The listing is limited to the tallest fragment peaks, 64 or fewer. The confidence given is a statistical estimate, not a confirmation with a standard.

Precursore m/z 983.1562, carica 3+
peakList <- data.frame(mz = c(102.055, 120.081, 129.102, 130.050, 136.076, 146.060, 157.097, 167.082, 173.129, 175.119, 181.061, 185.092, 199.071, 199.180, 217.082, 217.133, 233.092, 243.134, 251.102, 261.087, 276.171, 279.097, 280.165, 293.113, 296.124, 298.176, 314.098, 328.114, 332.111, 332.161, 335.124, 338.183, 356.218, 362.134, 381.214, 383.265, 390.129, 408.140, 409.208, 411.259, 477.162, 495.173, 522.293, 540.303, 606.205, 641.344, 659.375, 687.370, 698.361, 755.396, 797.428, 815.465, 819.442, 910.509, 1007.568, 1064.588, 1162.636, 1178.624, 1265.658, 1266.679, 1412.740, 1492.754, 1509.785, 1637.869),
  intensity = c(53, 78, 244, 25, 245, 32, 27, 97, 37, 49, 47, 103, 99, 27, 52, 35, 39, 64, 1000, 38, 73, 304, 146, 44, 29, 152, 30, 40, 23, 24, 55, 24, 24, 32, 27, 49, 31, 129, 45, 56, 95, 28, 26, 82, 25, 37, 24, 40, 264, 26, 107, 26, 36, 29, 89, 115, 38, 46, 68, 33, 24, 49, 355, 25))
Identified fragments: 175.119 -> y1; 338.183 -> y2; 641.344 -> y5; 698.361 -> y6; 797.428 -> y7; 910.509 -> y8; 1007.568 -> y9; 1064.588 -> y10; 1178.624 -> y11; 1265.658 -> y12; 1412.740 -> y13; 1509.785 -> y14; 755.396 -> y14²⁺; 1637.869 -> y15; 819.442 -> y15²⁺; 1162.636 -> y21²⁺; 279.097 -> b2; 408.140 -> b3; 495.173 -> b4; 1492.754 -> y14-NH3; 261.087 -> b2-H2O; 390.129 -> b3-H2O; 477.162 -> b4-H2O; 606.205 -> b5-H2O; 251.102 -> a2; 129.102 -> int. VG-CO; 157.097 -> int. VG; 167.082 -> int. PS-H2O; 185.092 -> int. PS; 199.071 -> int. ES-H2O; 217.082 -> int. ES; 243.134 -> int. LE; 276.171 -> int. FK; 280.165 -> int. PSL-H2O; 293.113 -> int. YE; 298.176 -> int. PSL; 332.161 -> int. PFS; 356.218 -> int. LLE; 411.259 -> int. PSLL; 540.303 -> int. PSLLE; 687.370 -> int. PSLLEF; 102.055 -> E immonium; 120.081 -> F immonium; 136.076 -> Y immonium
Proposed sequence: DYESEPSLLEFKPFSNGPLVGGFVYR, probability 99%
PTMs: none; Molecular formula: C138H199N31O41; Calculated monoisotopic mass: 2946.4440 Da; Error: +0.9 ppm; Backbone bonds with an ion: 17 of 25; Precursor neutral mass: 2946.447 Da

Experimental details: The sample comes from Homo sapiens. Recorded for this sample: strain: primary human umbilical vein endothelial cells (HUVEC); material: cells; extract: nuclear protein fraction; treatment: untreated control; method: Q Exactive, data-dependent label-free. Enzyme: trypsin. Fragmented using HCD.